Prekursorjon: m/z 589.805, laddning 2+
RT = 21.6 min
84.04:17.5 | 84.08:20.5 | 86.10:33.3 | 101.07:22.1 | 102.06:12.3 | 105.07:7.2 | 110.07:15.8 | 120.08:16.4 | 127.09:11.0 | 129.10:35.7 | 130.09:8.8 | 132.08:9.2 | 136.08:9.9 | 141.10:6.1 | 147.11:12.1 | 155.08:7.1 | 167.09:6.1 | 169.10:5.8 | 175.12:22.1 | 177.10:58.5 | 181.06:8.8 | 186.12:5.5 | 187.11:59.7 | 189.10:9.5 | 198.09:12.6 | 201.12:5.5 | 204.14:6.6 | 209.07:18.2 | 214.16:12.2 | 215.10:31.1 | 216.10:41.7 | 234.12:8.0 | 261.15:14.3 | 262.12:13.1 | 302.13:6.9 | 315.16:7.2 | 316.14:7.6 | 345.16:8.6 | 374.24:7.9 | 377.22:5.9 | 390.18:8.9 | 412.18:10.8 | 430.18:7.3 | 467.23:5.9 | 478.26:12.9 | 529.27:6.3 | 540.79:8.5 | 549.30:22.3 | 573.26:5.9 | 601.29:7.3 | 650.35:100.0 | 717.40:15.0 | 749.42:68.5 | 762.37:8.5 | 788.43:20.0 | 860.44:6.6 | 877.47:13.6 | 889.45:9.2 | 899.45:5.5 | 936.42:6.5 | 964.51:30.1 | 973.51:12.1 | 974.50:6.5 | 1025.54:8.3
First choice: DVSQVTATTTR
ID confidence: secure, 99%
Not ruled out: none close
PTMs: none | Chemical formula: C47H83N15O20 | Theoretical neutral mass: 1177.5939 Da | Explained intensity: 43% | Cleavages seen: 8 of 10 | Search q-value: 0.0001 | Organism: Toxoplasma gondii | Observed mass: 1177.595 Da
Annotation: 175.12 y1; 377.22 y3; 478.26 y4; 549.30 y5; 650.35 y6; 749.42 y7; 877.47 y8; 964.51 y9; 215.10 b2; 302.13 b3; 529.27 b5; 860.44 y8-NH3; 412.18 b4-H2O; 187.11 a2; 315.16 internal VSQ; 84.04 imm Q-NH3; 101.07 imm Q

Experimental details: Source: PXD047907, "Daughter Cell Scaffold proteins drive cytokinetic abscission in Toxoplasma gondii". Origin (species): Toxoplasma gondii GT1. Sample details: material: tachyzoites. Enzymatic digestion was performed using trypsin. The mass spectrometer was Q Exactive.